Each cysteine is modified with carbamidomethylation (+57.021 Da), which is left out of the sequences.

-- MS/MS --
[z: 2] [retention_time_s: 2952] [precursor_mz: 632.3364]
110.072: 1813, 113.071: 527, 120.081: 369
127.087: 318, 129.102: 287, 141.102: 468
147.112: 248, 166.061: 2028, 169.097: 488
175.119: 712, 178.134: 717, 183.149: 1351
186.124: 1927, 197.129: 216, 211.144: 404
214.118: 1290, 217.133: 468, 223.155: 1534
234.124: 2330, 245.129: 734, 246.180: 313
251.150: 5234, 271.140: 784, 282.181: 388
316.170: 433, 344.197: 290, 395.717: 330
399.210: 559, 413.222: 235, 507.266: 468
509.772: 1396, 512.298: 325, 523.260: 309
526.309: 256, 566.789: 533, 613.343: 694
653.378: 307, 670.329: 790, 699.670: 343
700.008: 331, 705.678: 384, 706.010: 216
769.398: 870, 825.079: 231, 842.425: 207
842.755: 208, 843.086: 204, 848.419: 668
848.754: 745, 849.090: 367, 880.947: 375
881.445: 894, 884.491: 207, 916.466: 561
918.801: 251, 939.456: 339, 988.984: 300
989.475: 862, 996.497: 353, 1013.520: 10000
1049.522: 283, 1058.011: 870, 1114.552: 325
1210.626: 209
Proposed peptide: LHPFVFGQYR (very high)
Formula: C62H86N16O13
Matched intensity: 47%
Neutral mass: 1262.658 Da
Order taken from the database: L1-H2, G7-Y9
What each peak is:
1013.520  y8
251.150  b2
110.072  imm(H)
223.155  a2
769.398  y6
670.329  y5
245.129  PF internal
175.119  y1
916.466  y7
507.266  y8++
217.133  PF-CO internal
120.081  imm(F)
996.497  y8-NH3
523.260  y4
344.197  PFV internal

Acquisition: The sample derives from Homo sapiens. Fragmented by HCD.